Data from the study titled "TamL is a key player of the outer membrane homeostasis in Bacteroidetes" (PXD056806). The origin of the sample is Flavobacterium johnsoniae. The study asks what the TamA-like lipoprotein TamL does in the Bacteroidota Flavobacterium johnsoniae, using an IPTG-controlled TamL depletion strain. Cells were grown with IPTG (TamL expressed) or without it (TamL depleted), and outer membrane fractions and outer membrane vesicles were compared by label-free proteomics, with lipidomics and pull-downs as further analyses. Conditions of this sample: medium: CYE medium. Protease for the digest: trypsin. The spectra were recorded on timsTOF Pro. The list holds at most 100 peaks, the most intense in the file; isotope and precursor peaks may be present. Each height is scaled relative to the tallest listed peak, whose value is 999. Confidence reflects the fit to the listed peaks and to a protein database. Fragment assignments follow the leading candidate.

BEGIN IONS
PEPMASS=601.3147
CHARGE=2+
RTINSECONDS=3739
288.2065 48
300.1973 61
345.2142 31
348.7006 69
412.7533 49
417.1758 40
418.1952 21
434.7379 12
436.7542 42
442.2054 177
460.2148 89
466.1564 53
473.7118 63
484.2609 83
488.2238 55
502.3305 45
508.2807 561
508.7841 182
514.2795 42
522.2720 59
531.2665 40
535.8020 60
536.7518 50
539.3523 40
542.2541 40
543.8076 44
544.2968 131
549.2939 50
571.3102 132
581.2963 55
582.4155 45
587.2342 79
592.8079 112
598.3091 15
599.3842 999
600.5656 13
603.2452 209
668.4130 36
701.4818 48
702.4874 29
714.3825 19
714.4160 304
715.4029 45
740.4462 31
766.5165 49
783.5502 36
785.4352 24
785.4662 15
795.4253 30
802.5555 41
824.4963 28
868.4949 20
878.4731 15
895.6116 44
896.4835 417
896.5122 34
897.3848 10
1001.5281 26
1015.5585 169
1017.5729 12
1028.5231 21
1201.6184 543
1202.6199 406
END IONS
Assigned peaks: 288.2065 is y2 +LR | 502.3305 is y4 +TL | 599.3842 is y5 +P | 300.1973 is y5++ | 714.4160 is y6 +D | 785.4662 is y7 +A | 868.4949 is y8 +T(-h2o) | 1015.5585 is y9 +F | 508.2807 is y9++ | 543.8076 is y10++ +A | 417.1758 is b4 | 488.2238 is b5 +A | 603.2452 is b6 +D | 348.7006 is y6-H2O++ | 592.8079 is prec-NH3++ | 1201.6184 is prec | 508.7841 is y9++ 13C | 1202.6199 is prec 13C
Likeliest peptide: DAFT(-h2o)ADPTLLR
Posterior probability: 85%
Mods: dehydration on T4; Share of listed intensity explained: 61%; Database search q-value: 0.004; Observed mass: 1200.615 Da; Order not shown by the fragments: T8-L9, L10-R11